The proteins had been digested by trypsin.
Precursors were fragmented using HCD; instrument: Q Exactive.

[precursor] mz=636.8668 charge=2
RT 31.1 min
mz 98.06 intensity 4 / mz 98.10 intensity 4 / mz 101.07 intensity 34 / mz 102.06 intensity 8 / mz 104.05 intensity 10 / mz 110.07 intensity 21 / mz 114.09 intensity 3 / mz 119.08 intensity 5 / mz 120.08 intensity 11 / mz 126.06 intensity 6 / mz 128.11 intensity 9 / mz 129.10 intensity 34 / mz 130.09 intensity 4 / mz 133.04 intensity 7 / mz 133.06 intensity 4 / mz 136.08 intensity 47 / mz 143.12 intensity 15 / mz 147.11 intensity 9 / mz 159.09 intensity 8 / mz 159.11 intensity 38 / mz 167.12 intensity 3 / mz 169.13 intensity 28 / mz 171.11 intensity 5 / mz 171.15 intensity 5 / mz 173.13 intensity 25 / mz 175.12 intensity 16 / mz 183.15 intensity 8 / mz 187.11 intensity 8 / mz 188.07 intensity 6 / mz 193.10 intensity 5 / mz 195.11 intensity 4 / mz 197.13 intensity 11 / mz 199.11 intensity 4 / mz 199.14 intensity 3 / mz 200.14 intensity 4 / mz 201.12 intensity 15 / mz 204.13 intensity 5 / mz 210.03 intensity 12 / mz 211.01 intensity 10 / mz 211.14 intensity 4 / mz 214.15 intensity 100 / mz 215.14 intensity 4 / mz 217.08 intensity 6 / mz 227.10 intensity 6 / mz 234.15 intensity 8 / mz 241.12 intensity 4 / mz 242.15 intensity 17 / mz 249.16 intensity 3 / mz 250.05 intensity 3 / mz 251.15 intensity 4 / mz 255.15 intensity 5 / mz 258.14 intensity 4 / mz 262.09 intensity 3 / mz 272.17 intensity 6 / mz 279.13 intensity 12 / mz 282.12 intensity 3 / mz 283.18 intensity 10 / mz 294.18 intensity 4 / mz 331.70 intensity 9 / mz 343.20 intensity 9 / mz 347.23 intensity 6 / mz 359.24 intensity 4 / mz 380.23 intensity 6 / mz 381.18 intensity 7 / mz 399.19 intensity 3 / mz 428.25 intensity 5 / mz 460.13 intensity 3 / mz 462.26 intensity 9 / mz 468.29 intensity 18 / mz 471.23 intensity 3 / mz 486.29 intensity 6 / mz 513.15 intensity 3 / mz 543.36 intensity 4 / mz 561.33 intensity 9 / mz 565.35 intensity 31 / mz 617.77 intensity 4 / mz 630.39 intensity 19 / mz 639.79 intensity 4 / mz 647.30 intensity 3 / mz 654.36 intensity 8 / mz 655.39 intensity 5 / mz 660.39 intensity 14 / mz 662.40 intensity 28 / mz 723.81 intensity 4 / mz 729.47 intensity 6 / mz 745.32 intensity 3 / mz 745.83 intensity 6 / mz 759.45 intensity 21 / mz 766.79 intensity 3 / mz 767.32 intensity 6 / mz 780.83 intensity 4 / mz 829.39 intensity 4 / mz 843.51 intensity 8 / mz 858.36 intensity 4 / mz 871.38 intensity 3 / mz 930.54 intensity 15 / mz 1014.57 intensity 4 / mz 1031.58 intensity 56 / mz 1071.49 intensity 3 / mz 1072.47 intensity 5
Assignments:
mz,ion
175.12,y1 +R
359.24,y3 +LA
543.36,y5 +AI
630.39,y6 +S
729.47,y7 +V
843.51,y8 +N
930.54,y9 +S
1031.58,y10 +T
242.15,b2 +[+57.0215]-AI
343.20,b3 +T
1014.57,y10-NH3
101.07,a1
214.15,a2
258.14,internal VSA
Leading candidate: [+57.0215]-AITSNVSAILAR
Probability: 65%
Runners-up: none
Measured neutral mass: 1271.719 Da